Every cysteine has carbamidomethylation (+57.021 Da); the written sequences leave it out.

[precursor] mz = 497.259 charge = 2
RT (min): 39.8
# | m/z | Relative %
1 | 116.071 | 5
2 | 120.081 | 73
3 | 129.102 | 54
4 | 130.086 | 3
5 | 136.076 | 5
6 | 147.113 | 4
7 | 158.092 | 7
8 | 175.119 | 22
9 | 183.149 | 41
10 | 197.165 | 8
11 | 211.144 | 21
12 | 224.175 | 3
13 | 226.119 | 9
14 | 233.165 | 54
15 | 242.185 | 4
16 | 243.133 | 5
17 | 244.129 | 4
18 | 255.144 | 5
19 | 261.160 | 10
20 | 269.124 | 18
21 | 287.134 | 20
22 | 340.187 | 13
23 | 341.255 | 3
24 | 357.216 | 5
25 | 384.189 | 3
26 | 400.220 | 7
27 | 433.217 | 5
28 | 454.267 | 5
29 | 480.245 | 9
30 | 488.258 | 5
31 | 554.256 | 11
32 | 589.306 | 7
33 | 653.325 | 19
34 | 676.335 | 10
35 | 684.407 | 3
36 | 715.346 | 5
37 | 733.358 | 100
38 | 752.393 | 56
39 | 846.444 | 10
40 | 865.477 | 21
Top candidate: FLGSTNAQR, 0.99
Elemental formula: C42H68N14O14
Matched intensity: 51%
Cleavages seen: 6 of 8
Protein: Mitofusin-1 (Mfn1, Q811U4)
Position in protein: 535-543
Protein's organism: Mus musculus
Stretches of unproven order: N6-Q8
Labelled peaks: 120.081: Imm-F, 158.092: y(1)-NH3, 175.119: y(1), 233.165: a(2), 261.160: b(2), 269.124: internal TNA-H2O, 287.134: internal TNA, 488.258: y(4), 589.306: y(5), 676.335: y(6), 715.346: y(7)-H2O, 733.358: y(7), 846.444: y(8)

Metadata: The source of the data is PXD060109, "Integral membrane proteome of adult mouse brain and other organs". Sample organism: Mus musculus. The sample: genotype: wild type; material: skeletal muscle; extract: integral membrane fraction (carbonate-extracted); time: adult. The proteins underwent trypsin digestion.